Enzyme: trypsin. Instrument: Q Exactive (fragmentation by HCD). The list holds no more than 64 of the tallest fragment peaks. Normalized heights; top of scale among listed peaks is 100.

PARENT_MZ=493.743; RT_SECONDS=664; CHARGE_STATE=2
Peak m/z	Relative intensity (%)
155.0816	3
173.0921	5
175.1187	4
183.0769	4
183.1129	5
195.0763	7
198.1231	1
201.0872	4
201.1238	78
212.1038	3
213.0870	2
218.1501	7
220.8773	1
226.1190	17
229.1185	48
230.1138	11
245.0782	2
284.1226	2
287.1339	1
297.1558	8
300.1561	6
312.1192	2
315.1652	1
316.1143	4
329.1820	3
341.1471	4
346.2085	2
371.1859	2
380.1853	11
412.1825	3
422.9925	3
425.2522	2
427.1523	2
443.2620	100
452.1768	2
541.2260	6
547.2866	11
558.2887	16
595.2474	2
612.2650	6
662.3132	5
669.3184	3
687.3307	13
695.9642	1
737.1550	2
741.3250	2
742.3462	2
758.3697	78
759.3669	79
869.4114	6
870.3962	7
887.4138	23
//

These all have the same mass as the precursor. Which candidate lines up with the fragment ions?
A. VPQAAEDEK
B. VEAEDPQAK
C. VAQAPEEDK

Final answer: B, VEAEDPQAK. Matched b and y ion counts: 1 for A, 9 for B and 1 for C.

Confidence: 99%
Fragment assignments:
ion	m/z
y2 +AK	218.1501
y3 +Q	346.2085
y4 +P	443.2620
y5 +D	558.2887
y6 +E	687.3307
y7 +A	758.3697
y8 +E	887.4138
b2 +VE	229.1185
b3 +A	300.1561
y3-NH3	329.1820
y4-H2O	425.2522
y6-H2O	669.3184
a2	201.1238
internal EA-CO	173.0921
internal EA-H2O	183.0769
internal PQ-CO	198.1231
internal EA	201.0872
internal DP	213.0870
internal PQ	226.1190
internal ED	245.0782
internal PQA	297.1558
internal AED	316.1143
internal DPQ	341.1471
internal DPQA	412.1825